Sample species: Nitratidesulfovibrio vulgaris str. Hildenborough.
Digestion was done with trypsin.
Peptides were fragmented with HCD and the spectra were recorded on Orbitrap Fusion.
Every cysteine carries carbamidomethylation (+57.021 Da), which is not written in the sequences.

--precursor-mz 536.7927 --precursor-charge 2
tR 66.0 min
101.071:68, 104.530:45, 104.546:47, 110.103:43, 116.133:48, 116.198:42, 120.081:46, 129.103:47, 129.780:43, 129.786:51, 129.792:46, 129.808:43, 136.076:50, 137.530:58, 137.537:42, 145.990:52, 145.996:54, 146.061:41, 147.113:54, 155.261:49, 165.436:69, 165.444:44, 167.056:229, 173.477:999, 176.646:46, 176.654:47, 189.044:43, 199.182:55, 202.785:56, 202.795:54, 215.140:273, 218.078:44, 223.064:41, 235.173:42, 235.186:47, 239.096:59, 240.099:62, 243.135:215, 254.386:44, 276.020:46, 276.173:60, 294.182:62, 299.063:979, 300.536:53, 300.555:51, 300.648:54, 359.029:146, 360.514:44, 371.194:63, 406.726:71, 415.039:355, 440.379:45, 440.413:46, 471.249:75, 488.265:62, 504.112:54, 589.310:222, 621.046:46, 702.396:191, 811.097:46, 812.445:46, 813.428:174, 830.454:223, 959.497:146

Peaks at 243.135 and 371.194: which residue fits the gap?
The two peaks differ by 128.059; this matches glutamine (Q), residue mass 128.059.

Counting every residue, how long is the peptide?
Residues: 9.

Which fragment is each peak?
  101.07 imm Q
  120.08 imm F
  129.10 y1-H2O
  147.11 y1
  215.14 a2
  243.14 b2
  276.17 y2-H2O
  294.18 y2
  371.19 b3
  406.73 y7-H2O++
  471.25 y8-H2O++
  488.27 y4
  589.31 y5
  702.40 y6
  812.45 y7-H2O
  813.43 y7-NH3
  830.45 y7
  959.50 y8

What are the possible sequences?
IEQLTGHFK [99%]

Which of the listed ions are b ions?
b2 and b3.

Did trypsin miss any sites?
Count: 0.

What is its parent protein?
Small ribosomal subunit protein uS15 (rpsO, Q72ER5), residues 36 to 44.